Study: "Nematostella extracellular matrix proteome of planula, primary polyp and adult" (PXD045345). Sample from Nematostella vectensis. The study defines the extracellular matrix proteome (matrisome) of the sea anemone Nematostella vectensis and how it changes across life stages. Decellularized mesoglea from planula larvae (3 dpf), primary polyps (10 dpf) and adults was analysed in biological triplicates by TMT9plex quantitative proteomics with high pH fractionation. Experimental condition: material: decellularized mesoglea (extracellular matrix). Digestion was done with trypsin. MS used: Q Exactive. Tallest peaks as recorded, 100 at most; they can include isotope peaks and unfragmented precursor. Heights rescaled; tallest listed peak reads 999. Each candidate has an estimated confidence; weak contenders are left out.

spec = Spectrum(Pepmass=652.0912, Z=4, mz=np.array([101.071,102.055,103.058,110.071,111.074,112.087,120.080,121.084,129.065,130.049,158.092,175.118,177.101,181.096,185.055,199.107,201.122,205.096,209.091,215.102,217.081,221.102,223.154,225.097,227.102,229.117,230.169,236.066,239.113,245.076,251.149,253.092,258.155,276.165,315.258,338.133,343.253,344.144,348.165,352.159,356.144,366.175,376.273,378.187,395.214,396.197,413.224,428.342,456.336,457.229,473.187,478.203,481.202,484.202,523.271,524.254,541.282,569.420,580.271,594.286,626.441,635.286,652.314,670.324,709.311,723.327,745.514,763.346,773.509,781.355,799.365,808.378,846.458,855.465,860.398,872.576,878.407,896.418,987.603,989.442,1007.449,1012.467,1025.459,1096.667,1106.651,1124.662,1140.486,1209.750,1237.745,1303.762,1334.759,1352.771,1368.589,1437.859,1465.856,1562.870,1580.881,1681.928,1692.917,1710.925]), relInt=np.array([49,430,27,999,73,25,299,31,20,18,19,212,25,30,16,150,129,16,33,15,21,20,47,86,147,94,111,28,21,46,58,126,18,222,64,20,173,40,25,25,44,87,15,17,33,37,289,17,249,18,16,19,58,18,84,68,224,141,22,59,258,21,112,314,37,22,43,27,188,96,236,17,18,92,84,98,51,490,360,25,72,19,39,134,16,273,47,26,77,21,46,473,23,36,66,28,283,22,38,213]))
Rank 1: [TMT6plex]-ILIGFVDHLDIDEPEEQHTR (99%)
Theoretical neutral mass: 2604.3387 Da
Matched intensity: 91%
Cleavages seen: 19 of 19
Assignments:
101.071	imm Q
102.055	imm E
103.058	imm E iso1
110.071	imm H
111.074	imm H iso1
112.087	imm R-NH3
120.080	imm F
121.084	imm F iso1
158.092	y(1)-NH3
175.118	y(1)
177.101	internal GF-CO
181.096	y(4) 3+
199.107	internal EP-CO
201.122	internal LD-CO
205.096	internal GF
209.091	internal EP-H2O
215.102	internal VD
217.081	internal DE-CO
221.102	internal HT-H2O
223.154	internal HL-CO
225.097	internal DH-CO
227.102	internal EP
229.117	internal LD
230.169	intact tag
239.113	internal HT
245.076	internal DE
251.149	internal HL
253.092	internal DH
258.155	y(2)-H2O
276.165	y(2)
315.258	a(1)
338.133	internal EPE-H2O
343.253	b(1)
344.144	internal DID
352.159	internal VDH
356.144	internal EPE
366.175	internal DHL
395.214	y(3)-H2O
396.197	y(3)-NH3
413.224	y(3)
428.342	a(2)
456.336	b(2)
457.229	internal LDID
473.187	internal DIDE
481.202	internal DHLD
484.202	internal PEEQ
523.271	y(4)-H2O
524.254	y(4)-NH3
541.282	y(4)
569.420	b(3)
626.441	b(4)
670.324	y(5)
745.514	a(5)
773.509	b(5)
781.355	y(6)-H2O
799.365	y(6)
846.458	b(13)-H2O 2+
855.465	b(13) 2+
872.576	b(6)
878.407	y(7)-H2O
896.418	y(7)
987.603	b(7)
1007.449	y(8)-H2O
1025.459	y(8)
1096.667	a(8)
1106.651	b(8)-H2O
1124.662	b(8)
1140.486	y(9)
1209.750	a(9)
1237.745	b(9)
1334.759	b(10)-H2O
1352.771	b(10)
1368.589	y(11)
1437.859	a(11)
1465.856	b(11)
1562.870	b(12)-H2O
1580.881	b(12)